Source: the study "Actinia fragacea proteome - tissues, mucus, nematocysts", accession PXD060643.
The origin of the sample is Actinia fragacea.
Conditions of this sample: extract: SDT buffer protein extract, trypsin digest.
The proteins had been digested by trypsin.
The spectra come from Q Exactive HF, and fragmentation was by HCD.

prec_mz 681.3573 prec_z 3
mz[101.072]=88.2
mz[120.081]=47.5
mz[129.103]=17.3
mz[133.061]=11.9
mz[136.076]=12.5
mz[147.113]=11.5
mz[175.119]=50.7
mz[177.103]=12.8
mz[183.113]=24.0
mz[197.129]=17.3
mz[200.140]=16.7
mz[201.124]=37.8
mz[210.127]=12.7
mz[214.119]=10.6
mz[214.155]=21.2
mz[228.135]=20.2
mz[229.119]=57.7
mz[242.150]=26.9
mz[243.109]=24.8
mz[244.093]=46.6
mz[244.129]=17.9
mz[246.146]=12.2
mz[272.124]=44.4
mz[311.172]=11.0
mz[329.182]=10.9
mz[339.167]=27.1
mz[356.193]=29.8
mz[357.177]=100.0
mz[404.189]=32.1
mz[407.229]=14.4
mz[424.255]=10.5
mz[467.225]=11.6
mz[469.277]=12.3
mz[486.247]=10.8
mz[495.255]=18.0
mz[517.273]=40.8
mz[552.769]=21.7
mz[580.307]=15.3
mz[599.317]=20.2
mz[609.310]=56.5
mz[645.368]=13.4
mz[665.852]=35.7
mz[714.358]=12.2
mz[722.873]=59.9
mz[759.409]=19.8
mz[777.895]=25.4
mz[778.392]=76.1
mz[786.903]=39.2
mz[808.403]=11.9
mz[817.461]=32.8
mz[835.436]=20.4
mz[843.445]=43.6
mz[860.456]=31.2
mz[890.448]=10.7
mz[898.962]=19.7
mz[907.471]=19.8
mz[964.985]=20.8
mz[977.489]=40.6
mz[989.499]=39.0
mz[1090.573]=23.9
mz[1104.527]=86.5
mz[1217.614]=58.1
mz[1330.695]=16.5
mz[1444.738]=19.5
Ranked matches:
1. LDQLQNLLDETNKLNDR (confidence 0.99)
Modifications: none | Theoretical neutral mass: 2041.0440 Da | Precursor error: +3.0 ppm | Explained intensity: 75% | Protein: Major antigen-like (LOC116302483, A0A6P8IMP2) | Observed mass: 2041.050 Da | Order not shown by the fragments: N15-D16
Interpreted peaks: 357.177 = b3+, 101.072 = immonium Q, 1104.527 = y9+, 778.392 = y13-NH3++, 722.873 = y12++, 1217.614 = y10+, 229.119 = b2+, 609.310 = y10++, 175.119 = y1+, 244.093 = int DQ, 843.445 = y14++, 517.273 = y4+, 786.903 = y13++, 989.499 = y8+, 201.124 = a2+, 665.852 = y11++, 404.189 = y3+, 860.456 = y7+, 356.193 = int LQN, 339.167 = b3-H2O+, 242.150 = int QL, 777.895 = y13-H2O++, 243.109 = int QN, 552.769 = y9++, 214.155 = int QL-CO, 964.985 = y16++, 228.135 = int NL, 759.409 = y6+, 907.471 = y15++, 898.962 = y15-NH3++, 1444.738 = y12+, 495.255 = y8++, 200.140 = int NL-CO, 1330.695 = y11+, 580.307 = b5-H2O+, 645.368 = y5+, 469.277 = int LQNL, 714.358 = y12-NH3++, 329.182 = a3+, 486.247 = y8-H2O++